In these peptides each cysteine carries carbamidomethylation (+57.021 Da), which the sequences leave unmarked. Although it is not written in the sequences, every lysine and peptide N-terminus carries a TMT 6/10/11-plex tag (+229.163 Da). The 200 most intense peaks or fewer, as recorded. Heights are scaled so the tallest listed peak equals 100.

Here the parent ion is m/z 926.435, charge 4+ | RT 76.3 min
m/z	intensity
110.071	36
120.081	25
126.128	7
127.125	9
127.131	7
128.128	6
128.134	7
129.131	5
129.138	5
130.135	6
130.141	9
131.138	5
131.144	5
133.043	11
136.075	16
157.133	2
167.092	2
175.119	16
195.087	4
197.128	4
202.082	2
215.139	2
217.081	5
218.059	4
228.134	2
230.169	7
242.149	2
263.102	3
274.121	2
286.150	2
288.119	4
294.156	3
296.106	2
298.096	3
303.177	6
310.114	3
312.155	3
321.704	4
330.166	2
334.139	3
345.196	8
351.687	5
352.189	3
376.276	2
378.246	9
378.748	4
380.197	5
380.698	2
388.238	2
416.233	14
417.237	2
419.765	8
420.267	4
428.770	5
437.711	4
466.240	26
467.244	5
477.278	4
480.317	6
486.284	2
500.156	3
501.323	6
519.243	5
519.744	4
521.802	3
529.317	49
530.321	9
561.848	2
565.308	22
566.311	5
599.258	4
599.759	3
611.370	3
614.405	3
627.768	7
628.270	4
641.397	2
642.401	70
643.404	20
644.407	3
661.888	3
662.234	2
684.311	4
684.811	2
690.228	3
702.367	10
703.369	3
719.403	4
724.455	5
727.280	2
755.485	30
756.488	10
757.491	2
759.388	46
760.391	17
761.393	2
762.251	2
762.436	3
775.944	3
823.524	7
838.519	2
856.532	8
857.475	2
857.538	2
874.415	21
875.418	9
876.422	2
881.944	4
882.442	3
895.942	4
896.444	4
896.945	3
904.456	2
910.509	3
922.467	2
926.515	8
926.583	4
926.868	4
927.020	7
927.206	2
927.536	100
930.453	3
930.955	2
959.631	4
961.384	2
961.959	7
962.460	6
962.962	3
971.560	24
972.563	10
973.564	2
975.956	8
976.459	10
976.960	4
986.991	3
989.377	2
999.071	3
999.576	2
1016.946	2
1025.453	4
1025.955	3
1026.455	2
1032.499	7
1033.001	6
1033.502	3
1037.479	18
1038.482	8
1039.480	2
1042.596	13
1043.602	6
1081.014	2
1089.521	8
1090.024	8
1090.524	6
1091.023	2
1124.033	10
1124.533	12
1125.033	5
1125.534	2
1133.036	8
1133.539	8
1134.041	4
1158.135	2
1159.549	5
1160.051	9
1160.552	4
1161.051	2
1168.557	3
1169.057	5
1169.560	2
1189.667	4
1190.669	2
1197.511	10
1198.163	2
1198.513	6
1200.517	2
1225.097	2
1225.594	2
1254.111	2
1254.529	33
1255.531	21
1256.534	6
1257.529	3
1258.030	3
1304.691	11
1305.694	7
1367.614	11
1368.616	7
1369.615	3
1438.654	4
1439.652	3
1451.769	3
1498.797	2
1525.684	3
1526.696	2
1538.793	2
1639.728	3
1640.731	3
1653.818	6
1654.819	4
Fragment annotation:
110.07	immonium H
120.08	immonium F
126.13	tag reporter
127.13	tag reporter
127.13	tag reporter
128.13	tag reporter
128.13	tag reporter
129.13	tag reporter
129.14	tag reporter
130.14	tag reporter
130.14	tag reporter
131.14	tag reporter
131.14	tag reporter
133.04	immonium C(cam)
136.08	immonium Y
167.09	int GH-CO
175.12	y1
195.09	int GH
197.13	int LT-H2O
202.08	int NS
215.14	int LT
217.08	int TD
218.06	int GC
228.13	int LN
230.17	tag ion
242.15	int ALG
263.10	int FD
274.12	int CL
286.15	y2-NH3
288.12	int TDA
294.16	int GHV
298.10	int HC
303.18	y2
310.11	int DGH
312.16	int LTD-H2O
330.17	int LTD
334.14	int DAF
345.20	b1
351.69	y5(2+)
352.19	y5(2+) iso1
380.20	y6(2+)
380.70	y6(2+) iso1
388.24	a2
416.23	b2
417.24	b2 iso1
437.71	y7(2+)
466.24	y3
467.24	y3 iso1
500.16	int SDHC
501.32	a3
519.24	y8(2+)
519.74	y8(2+) iso1
529.32	b3
530.32	b3 iso1
565.31	y4
566.31	y4 iso1
599.26	y9(2+)
599.76	y9(2+) iso1
614.41	a4
627.77	y10(2+)
628.27	y10(2+) iso1
642.40	b4
643.40	b4 iso1
644.41	b4 iso2
684.31	y11(2+)
684.81	y11(2+) iso1
702.37	y5
703.37	y5 iso1
755.49	b5
756.49	b5 iso1
757.49	b5 iso2
759.39	y6
760.39	y6 iso1
761.39	y6 iso2
838.52	b6-H2O
856.53	b6
857.54	b6 iso1
874.42	y7
875.42	y7 iso1
876.42	y7 iso2
895.94	b14(2+)
896.44	b14(2+) iso1
896.95	b14(2+) iso2
971.56	b7
972.56	b7 iso1
973.56	b7 iso2
975.96	b15(2+)
976.46	b15(2+) iso1
976.96	b15(2+) iso2
1016.95	y17-NH3(2+)
1025.45	y17(2+)
1025.96	y17(2+) iso1
1026.46	y17(2+) iso2
1032.50	b16(2+)
1033.00	b16(2+) iso1
1033.50	b16(2+) iso2
1037.48	y8
1038.48	y8 iso1
1039.48	y8 iso2
1042.60	b8
1043.60	b8 iso1
1081.01	b17-NH3(2+)
1089.52	b17(2+)
1090.02	b17(2+) iso1
1090.52	b17(2+) iso2
1091.02	b17(2+) iso3
1124.03	b18-H2O(2+)
1124.53	b18-H2O(2+) iso1
1125.03	b18-H2O(2+) iso2
1125.53	b18-H2O(2+) iso3
1133.04	b18(2+)
1133.54	b18(2+) iso1
1134.04	b18(2+) iso2
1159.55	b19-H2O(2+)
1160.05	b19-NH3(2+)
1160.55	b19-NH3(2+) iso1
1161.05	b19-NH3(2+) iso2
1168.56	b19(2+)
1169.06	b19(2+) iso1
1169.56	b19(2+) iso2
1189.67	b9
1190.67	b9 iso1
1197.51	y9
1198.51	y9 iso1
1225.10	b20(2+)
1225.59	b20(2+) iso1
1254.53	y10
1255.53	y10 iso1
1256.53	y10 iso2
1257.53	y10 iso3
1304.69	b10
1305.69	b10 iso1
1367.61	y11
1368.62	y11 iso1
1369.62	y11 iso2
1438.65	y12
1439.65	y12 iso1
1451.77	b11
1525.68	y13
1526.70	y13 iso1
1538.79	b12
1639.73	y14
1640.73	y14 iso1
1653.82	b13
1654.82	b13 iso1
Candidates:
1. DAILLTDAFDFSDHCLNSALGCYDGHVYQR (confidence 99%)
Modified residues: only the fixed ones
Explained intensity: 80%
Bond coverage: 29 of 29
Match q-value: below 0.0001
Measured neutral mass: 3701.711 Da
Stretches of unproven order: none

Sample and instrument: Organism(s): Mus musculus. Sample details: strain: C57BL/6N; sex: male and female mixed in TMT set. Digestion of the proteins employed trypsin. Recorded with HCD fragmentation (instrument: Orbitrap Exploris 240).